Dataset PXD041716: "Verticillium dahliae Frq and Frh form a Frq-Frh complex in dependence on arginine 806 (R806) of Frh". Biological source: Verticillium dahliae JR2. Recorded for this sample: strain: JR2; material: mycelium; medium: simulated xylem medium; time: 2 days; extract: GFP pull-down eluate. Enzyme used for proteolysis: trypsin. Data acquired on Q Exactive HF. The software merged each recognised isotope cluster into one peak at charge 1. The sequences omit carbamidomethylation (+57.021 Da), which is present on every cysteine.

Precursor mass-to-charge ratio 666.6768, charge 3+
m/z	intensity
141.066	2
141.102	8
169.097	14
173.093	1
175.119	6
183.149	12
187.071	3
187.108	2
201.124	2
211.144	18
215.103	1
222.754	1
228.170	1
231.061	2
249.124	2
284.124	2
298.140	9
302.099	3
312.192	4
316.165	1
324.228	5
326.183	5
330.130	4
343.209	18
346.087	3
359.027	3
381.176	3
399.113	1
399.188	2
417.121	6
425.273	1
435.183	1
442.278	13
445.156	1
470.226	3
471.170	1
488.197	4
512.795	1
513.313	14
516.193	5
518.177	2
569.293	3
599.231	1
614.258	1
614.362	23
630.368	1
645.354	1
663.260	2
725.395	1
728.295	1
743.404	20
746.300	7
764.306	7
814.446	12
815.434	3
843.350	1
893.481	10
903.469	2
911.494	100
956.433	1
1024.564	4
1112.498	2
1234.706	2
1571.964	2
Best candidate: ADDDVFTPIIPAETAVPAR
Est. probability: 0.99
PTMs: none; Formula: C89H140N22O30; Monoisotopic mass: 1997.0106 Da; Mass error: -1.0 ppm; Matched intensity: 91%; Bond coverage: 15 of 18; Organism: Verticillium dahliae; Precursor neutral mass: 1997.009 Da; Peptide ends: one end was not made by the enzyme; Order not fixed by the main ion series: A1-D2, P8-I9, P17-A18
Annotation:
141.102: internal PA-CO
169.097: internal PA
173.093: internal TA
175.119: y1
183.149: internal PI-CO
187.071: b2
187.108: internal DV-CO
211.144: internal PI
215.103: internal DV
231.061: internal DD
249.124: internal FT
298.140: internal PAE
302.099: b3
312.192: internal TPI
324.228: internal PII
326.183: y3-NH3
330.130: internal DDV
343.209: y3
346.087: internal DDD
399.113: b4-H2O
399.188: internal PAET
417.121: b4
425.273: internal TPII
442.278: y4
445.156: internal DDDV
470.226: internal PAETA
488.197: a5
512.795: y10++
513.313: y5
516.193: b5
569.293: internal PAETAV
614.362: y6
663.260: b6
725.395: y7-H2O
743.404: y7
746.300: b7-H2O
764.306: b7
814.446: y8
843.350: b8-H2O
893.481: y9-H2O
911.494: y9
956.433: b9-H2O
1024.564: y10
1234.706: y12